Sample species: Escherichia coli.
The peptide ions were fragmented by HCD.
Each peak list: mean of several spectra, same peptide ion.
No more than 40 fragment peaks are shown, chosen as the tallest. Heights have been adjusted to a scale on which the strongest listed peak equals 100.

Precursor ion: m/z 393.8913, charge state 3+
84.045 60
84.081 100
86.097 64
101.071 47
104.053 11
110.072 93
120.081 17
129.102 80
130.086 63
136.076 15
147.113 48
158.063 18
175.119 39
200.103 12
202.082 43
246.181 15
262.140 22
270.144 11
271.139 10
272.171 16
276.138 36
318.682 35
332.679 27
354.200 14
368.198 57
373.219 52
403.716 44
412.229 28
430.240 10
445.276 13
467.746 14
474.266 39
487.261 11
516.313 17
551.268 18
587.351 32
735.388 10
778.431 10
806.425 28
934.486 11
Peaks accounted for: 147.113: y1; 246.181: y2; 445.276: y4; 516.313: y5; 551.268: b4; 276.138: b4²⁺; 332.679: b5²⁺; 735.388: b6; 368.198: b6²⁺; 806.425: b7; 403.716: b7²⁺; 934.486: b8; 467.746: b8²⁺; 129.102: y1-H2O; 130.086: y1-NH3; 778.431: a7; 200.103: internal-AQ; 271.139: internal-AAQ; 84.045: immonium E-H2O; 84.081: immonium K-NH3; 86.097: immonium L/I; 101.071: immonium Q; 110.072: immonium H
Peptide: HREQLAAQVK
Certainty: high
PTMs: none
Theoretical neutral mass: 1178.6520 Da
Cleavages seen: 6 of 9
From protein: Sensor protein TorS (torS, P39453)
Protein positions: 408-417